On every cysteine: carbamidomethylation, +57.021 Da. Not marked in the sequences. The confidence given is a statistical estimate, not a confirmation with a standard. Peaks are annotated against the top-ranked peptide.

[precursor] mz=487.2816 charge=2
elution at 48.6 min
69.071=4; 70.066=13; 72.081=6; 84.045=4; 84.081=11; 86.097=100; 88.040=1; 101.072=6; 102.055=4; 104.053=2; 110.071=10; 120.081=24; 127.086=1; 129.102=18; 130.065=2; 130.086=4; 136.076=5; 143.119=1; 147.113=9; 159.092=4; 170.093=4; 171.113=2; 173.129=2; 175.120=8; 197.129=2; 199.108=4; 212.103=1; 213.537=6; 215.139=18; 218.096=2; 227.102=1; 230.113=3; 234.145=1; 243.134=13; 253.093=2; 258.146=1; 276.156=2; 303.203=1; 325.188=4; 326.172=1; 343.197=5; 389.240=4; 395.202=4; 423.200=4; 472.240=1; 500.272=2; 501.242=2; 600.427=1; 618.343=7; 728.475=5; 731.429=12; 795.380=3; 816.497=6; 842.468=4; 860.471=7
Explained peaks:
y1 +K: 147.113
y2 +E: 276.156
y3 +L: 389.240
y5 +TQ: 618.343
y6 +L: 731.429
y7 +E: 860.471
b2 +IE: 243.134
y1-H2O: 129.102
y1-NH3: 130.086
y2-H2O: 258.146
y4-NH3: 500.272
y7-H2O: 842.468
a2: 215.139
internal TQ-H2O: 212.103
internal TQ: 230.113
internal LTQ-H2O: 325.188
internal LTQ: 343.197
internal ELTQ: 472.240
Imm-E-H2O: 84.045
Imm-K-NH3: 84.081
Imm-L/I: 86.097
Imm-Q: 101.072
Imm-E: 102.055
Plausible peptides:
- IELTQLEK | confident
Modified residues: none
Theoretical neutral mass: 972.5492 Da
Matched intensity: 64%
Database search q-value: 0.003
Precursor neutral mass: 972.549 Da
Order not fixed by the main ion series: T4-Q5

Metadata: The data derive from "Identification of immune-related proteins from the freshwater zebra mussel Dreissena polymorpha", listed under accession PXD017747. The sample was taken from Dreissena polymorpha. Proteolysis: trypsin. Instrument | Q Exactive HF.